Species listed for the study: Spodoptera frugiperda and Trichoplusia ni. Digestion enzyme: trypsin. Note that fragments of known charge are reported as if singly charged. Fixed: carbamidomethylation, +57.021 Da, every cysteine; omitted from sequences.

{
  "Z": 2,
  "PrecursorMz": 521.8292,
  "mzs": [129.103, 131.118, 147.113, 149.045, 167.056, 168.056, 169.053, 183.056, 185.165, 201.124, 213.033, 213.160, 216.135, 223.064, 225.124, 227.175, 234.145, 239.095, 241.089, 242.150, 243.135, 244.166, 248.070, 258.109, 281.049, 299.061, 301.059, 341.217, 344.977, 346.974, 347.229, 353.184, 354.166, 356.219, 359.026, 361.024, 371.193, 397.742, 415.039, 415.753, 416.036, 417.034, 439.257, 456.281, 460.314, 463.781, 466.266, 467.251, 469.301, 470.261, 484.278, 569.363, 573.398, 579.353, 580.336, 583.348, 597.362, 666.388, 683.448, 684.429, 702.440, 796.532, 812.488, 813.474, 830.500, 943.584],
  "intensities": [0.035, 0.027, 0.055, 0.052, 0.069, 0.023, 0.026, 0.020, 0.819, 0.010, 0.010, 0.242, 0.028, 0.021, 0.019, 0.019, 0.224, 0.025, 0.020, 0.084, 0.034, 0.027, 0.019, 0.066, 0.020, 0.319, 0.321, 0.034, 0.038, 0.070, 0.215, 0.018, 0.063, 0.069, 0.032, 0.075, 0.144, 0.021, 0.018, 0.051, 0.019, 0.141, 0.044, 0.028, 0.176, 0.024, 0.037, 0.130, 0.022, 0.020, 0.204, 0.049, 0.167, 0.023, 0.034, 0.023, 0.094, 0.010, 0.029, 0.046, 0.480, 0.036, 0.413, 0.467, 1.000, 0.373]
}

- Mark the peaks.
  147.113  y1 +K
234.145  y2 +S
347.229  y3 +I
460.314  y4 +L
573.398  y5 +L
702.440  y6 +E
830.500  y7 +Q
415.753  y7 2+
943.584  y8 +L
213.160  b2 +VL
341.217  b3 +Q
470.261  b4 +E
583.348  b5 +L
129.103  y1-H2O
216.135  y2-H2O
684.429  y6-H2O
812.488  y7-H2O
813.474  y7-NH3
463.781  y8-NH3 2+
185.165  a2
201.124  int. IS
225.124  int. EL-H2O
227.175  int. LL
242.150  int. LQ
243.135  int. EL
258.109  int. QE
353.184  int. LQE-H2O
356.219  int. ELL
371.193  int. LQE
469.301  int. ELLI
484.278  int. LQEL

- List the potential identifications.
  VLQELLISK, probability 99%